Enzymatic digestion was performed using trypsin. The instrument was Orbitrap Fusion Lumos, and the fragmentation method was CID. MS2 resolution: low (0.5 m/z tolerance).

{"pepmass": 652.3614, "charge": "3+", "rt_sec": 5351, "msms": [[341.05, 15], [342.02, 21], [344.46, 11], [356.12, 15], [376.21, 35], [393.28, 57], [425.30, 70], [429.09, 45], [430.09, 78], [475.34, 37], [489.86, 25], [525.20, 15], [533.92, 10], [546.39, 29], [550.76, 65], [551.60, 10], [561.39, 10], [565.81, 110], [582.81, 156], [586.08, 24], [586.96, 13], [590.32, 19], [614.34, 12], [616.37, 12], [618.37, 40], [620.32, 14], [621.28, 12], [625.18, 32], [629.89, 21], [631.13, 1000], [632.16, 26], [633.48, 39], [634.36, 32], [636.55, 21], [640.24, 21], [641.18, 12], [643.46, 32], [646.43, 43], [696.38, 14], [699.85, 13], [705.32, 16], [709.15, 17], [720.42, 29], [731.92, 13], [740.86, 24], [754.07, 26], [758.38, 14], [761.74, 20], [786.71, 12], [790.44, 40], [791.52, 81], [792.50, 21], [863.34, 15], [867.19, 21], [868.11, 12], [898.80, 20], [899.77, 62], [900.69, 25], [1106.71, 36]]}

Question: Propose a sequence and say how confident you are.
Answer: (+229.16)-K(+229.16)M(+15.99)DEADASSAVK(+229.16)
How sure: 99%
Close rivals: none

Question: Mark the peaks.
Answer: 376.21 is y1+, 425.30 is b3++, 475.34 is y2+, 546.39 is y3+, 582.81 is b6++, 618.37 is b7++, 633.48 is y4+, 720.42 is y5+, 740.86 is b10++, 790.44 is b11++, 791.52 is y6+, 792.50 is y6+ M+1, 1106.71 is y9+

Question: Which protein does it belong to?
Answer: TAR DNA-binding protein 43 (Tardbp, A0A8I6GLU8), residues 84 to 95.

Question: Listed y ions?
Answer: y1, y2, y3, y4, y5, y6 and y9.

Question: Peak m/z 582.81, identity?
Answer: m/z 582.81: b6++, the first 6 residues (KMDEAD), charge 2+.